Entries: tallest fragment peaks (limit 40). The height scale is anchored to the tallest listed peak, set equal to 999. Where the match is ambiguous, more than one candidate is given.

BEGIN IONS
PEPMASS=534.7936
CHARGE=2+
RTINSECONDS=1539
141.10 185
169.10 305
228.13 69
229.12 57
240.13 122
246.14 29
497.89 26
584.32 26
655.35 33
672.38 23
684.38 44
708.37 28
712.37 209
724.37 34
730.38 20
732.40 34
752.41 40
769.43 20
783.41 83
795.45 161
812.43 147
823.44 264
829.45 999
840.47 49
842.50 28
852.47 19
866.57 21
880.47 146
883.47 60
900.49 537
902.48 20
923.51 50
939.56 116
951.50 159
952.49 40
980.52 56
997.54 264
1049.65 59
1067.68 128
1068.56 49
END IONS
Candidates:
#1 APAPSRGSVQV	confident
Formula: C45H77N15O15
Theoretical neutral mass: 1067.5724 Da
Error: +0.3 ppm
From protein: Scavenger receptor cysteine-rich domain-containing protein SCART1 (SCART1, Q4G0T1)
Measured neutral mass: 1067.573 Da
Fragment ions: 141.10 = a2, 169.10 = b2, 228.13 = y2-H2O, 229.12 = y2-NH3, 240.13 = b3, 246.14 = y2, 584.32 = int. PSRGSV, 724.37 = b8, 732.40 = y7, 795.45 = a9, 812.43 = y8-NH3, 823.44 = b9, 829.45 = y8, 883.47 = y9-NH3, 900.49 = y9, 923.51 = a10, 951.50 = b10, 980.52 = y10-NH3, 997.54 = y10

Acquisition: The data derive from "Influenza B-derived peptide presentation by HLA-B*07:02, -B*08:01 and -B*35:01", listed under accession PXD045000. The sample under study is from Homo sapiens. Sample conditions: strain: C1R.B*07:02; material: B-lymphoblastoid cells; genotype: transfected with HLA-B*07:02; treatment: uninfected; extract: HLA class I peptides immunopurified with W6/32 antibody; fraction: pool 7. Protease treatment was omitted before the peptides were measured. The mass spectrometer was Q Exactive.